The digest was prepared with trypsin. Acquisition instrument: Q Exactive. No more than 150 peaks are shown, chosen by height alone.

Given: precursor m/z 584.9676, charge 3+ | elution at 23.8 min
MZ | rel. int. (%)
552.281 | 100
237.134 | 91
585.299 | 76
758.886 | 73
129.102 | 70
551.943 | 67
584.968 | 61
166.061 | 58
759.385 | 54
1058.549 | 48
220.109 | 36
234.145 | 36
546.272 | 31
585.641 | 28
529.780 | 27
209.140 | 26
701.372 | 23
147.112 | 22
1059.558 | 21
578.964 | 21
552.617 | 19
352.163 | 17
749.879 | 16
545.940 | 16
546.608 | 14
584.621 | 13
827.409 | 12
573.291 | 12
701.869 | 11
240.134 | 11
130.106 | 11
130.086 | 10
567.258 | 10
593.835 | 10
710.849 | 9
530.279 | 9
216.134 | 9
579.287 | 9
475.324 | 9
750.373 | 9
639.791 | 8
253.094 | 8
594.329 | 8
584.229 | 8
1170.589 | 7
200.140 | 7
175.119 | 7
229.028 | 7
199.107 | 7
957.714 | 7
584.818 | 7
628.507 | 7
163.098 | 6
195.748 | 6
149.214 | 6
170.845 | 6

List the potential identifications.
VHDSQKPQDQDKLSK - 0.99

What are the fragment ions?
{"147.112": "y_1", "234.145": "y_2", "475.324": "y_4", "1058.549": "y_9", "529.780": "y_9++", "593.835": "y_10++", "701.372": "y_12++", "758.886": "y_13++", "827.409": "y_14++", "551.943": "y_14+++", "237.134": "b_2", "352.163": "b_3", "567.258": "b_5", "639.791": "b_11++", "129.102": "y_1-H2O", "130.086": "y_1-NH3", "216.134": "y_2-H2O", "749.879": "y_13-H2O++", "209.140": "a_2", "578.964": "parent-H2O+++", "579.287": "parent-NH3+++", "584.968": "parent+++", "253.094": "internal HD", "584.229": "internal PQDQD", "130.106": "y_1-H2O iso1", "530.279": "y_9++ iso1", "552.281": "y_14+++ iso1", "552.617": "y_14+++ iso2", "585.299": "parent+++ iso1", "701.869": "y_12++ iso1", "759.385": "y_13++ iso1", "1059.558": "y_9 iso1"}